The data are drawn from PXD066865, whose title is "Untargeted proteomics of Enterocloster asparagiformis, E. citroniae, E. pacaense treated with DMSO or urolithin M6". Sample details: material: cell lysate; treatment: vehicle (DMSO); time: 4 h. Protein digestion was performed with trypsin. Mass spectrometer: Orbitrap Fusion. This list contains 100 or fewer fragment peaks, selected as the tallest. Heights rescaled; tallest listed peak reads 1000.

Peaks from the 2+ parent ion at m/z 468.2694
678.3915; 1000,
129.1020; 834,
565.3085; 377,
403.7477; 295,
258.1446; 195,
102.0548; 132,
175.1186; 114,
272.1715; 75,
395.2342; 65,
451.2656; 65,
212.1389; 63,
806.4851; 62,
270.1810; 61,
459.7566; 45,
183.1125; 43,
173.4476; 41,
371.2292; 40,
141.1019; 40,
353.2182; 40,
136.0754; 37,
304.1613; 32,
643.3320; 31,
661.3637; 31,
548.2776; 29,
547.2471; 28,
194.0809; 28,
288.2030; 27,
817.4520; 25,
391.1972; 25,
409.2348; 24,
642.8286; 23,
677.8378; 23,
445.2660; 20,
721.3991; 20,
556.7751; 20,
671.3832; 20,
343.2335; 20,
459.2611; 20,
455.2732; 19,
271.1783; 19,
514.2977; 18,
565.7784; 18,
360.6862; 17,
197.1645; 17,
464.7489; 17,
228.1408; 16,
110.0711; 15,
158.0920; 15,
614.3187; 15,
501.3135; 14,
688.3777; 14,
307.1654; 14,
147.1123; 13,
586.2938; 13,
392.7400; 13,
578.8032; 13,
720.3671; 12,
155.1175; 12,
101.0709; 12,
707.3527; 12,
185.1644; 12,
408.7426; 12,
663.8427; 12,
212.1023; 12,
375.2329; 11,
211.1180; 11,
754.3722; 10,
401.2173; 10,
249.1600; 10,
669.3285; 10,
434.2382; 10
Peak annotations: none made
Candidate: unidentified